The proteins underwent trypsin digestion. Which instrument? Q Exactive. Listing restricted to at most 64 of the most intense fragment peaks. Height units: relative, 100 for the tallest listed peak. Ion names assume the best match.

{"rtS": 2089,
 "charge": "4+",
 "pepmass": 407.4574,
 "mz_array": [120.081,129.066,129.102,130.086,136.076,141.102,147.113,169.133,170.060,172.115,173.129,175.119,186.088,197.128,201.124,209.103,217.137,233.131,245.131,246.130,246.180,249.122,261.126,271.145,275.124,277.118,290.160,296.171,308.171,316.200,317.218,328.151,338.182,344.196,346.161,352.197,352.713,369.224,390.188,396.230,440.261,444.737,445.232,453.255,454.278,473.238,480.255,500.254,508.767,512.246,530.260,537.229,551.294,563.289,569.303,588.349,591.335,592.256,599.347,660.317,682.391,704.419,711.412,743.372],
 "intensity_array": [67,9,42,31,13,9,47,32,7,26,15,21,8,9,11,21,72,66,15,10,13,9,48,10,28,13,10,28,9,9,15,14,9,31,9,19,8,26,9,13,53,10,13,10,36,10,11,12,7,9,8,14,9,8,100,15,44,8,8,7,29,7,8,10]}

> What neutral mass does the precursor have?
From (m/z − 1.00728) × 4 we get 1625.800 Da.

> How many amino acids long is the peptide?
14 residues in total.

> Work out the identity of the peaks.
| m/z | ion |
|---|---|
| 147.11 | y1 +K |
| 246.18 | y2 +V |
| 317.22 | y3 +A |
| 454.28 | y4 +H |
| 591.34 | y5 +H |
| 296.17 | y5^2 |
| 704.42 | y6 +I |
| 352.71 | y6^2 |
| 396.23 | y7^2 +S |
| 453.26 | y8^2 +N |
| 261.13 | b2 +M[+15.9949]I |
| 129.10 | y1-H2O |
| 130.09 | y1-NH3 |
| 344.20 | y6-NH3^2 |
| 444.74 | y8-NH3^2 |
| 508.77 | y9-NH3^2 |
| 197.13 | b2-CH4SO |
| 390.19 | b3-H2O |
| 473.24 | b4-CH4SO |
| 530.26 | b5-CH4SO |
| 233.13 | a2 |
| 308.17 | internal HAV |
| 338.18 | internal SIH |
| 346.16 | internal HHA |
| 445.23 | internal HHAV |
| 120.08 | imm. F |

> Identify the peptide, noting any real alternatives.
M[+15.9949]IFEGQNSIHHAVK [99%]

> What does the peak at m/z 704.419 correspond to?
The peak at m/z 704.419 is the ion y6, which here means the last 6 residues (IHHAVK), charge 1+.

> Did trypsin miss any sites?
There are none.

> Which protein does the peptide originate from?
LMAN1 (MEDL_21313, A0A8S3REJ3), residues 654 to 667 (other genes whose proteins hold it: 1).